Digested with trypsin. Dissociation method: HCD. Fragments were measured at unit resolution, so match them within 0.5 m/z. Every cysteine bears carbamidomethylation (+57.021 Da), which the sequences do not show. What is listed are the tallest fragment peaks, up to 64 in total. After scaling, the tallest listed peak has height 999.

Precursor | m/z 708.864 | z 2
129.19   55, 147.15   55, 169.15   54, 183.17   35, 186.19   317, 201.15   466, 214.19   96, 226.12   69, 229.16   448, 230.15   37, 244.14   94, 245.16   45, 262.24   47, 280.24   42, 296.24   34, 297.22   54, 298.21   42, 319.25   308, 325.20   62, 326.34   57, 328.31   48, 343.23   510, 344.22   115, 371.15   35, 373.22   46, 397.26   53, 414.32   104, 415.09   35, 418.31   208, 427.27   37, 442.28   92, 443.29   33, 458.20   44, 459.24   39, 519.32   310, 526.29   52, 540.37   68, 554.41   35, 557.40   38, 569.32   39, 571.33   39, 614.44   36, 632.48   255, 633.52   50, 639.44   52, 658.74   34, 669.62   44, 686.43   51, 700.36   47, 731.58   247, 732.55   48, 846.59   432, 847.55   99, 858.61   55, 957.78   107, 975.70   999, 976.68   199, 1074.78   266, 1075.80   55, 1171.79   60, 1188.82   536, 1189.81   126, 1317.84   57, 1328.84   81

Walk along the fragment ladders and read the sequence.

At charge 2+, a precursor m/z of 708.864 gives a neutral mass of 1415.713 Da.

y ions in order from the C-terminus, measured from water plus a proton (19.018):
y1 147.15: +128.13 = K/Q
y2 262.24: +115.09 = D
y3 319.25: +57.01 = G
y4 418.31: +99.06 = V
y5 519.32: +101.01 = T
y6 632.48: +113.16 = L/I
y7 731.58: +99.10 = V
y8 846.59: +115.01 = D
y9 975.70: +129.11 = E
y10 1074.78: +99.08 = V
y11 1188.82: +114.04 = N
y12 1317.84: +129.02 = E
Step from the final y ion to the whole peptide (MH+): 98.88 = V

The b ladder begins at 1.007 (a proton) and is read from the N-terminus:
b2 229.16: +228.15 = a gap that may be D + L/I, or E + V, or M + P, or N + N (this step gives no order)
b3 343.23: +114.07 = N
b4 442.28: +99.05 = V
b5 571.33: +129.05 = E
b6 686.43: +115.10 = D

Peptide match VENVEDVLTVGDK; calc. mass 1415.714 Da. The steps do not tell L from I or K from Q, so the letters chosen there are not shown by the ladders.

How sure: 0.99
Peaks accounted for: 975.70 [y9+], 1188.82 [y11+], 343.23 [b3+], 201.15 [a2+], 229.16 [b2+], 846.59 [y8+], 519.32 [y5+], 319.25 [y3+], 1074.78 [y10+], 632.48 [y6+], 731.58 [y7+], 418.31 [y4+], 976.68 [y9+ isotope], 1189.81 [y11+ isotope], 414.32 [a4+], 847.55 [y8+ isotope], 244.14 [y2-H2O+], 442.28 [b4+], 325.20 [b3-H2O+], 1317.84 [y12+], 1075.80 [y10+ isotope], 129.19 [y1-H2O+], 147.15 [y1+], 686.43 [b6+], 633.52 [y6+ isotope], 732.55 [y7+ isotope], 262.24 [y2+], 571.33 [b5+], 614.44 [y6-H2O+], 554.41 [b5-NH3+], 443.29 [b4+ isotope]